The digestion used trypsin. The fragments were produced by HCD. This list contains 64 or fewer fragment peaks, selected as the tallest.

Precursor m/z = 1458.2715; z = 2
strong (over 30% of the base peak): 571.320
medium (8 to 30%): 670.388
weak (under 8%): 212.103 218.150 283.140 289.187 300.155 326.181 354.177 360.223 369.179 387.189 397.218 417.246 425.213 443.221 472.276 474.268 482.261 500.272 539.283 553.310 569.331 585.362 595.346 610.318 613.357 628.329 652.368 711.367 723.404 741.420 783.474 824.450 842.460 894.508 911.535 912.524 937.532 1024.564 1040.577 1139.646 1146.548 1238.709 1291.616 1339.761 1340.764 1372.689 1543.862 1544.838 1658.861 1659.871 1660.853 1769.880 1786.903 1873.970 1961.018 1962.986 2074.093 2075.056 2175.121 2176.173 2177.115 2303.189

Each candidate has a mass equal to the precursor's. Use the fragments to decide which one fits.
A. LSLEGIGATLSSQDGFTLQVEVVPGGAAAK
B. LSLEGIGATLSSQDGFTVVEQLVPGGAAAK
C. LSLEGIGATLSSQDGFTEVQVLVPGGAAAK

Candidate B: LSLEGIGATLSSQDGFTVVEQLVPGGAAAK.

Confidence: high, 99%
Assigned peaks: {"218.150": "y2", "289.187": "y3", "360.223": "y4", "417.246": "y5", "474.268": "y6", "571.320": "y7", "783.474": "y9", "911.535": "y10", "1040.577": "y11", "1139.646": "y12", "1238.709": "y13", "1339.761": "y14", "1543.862": "y16", "1658.861": "y17", "1873.970": "y19", "1961.018": "y20", "2074.093": "y21", "2175.121": "y22", "2303.189": "y24", "500.272": "b5", "613.357": "b6", "670.388": "b7", "741.420": "b8", "842.460": "b9", "1372.689": "b14", "894.508": "y10-NH3", "482.261": "b5-H2O", "595.346": "b6-H2O", "652.368": "b7-H2O", "723.404": "b8-H2O", "824.450": "b9-H2O", "937.532": "b10-H2O", "1024.564": "b11-H2O", "472.276": "a5", "585.362": "a6", "212.103": "int(PGG)", "283.140": "int(PGGA)", "300.155": "int(LEG)", "354.177": "int(PGGAA)", "387.189": "int(SLEG)", "425.213": "int(PGGAAA)", "1340.764": "y14+i", "1659.871": "y17+i"}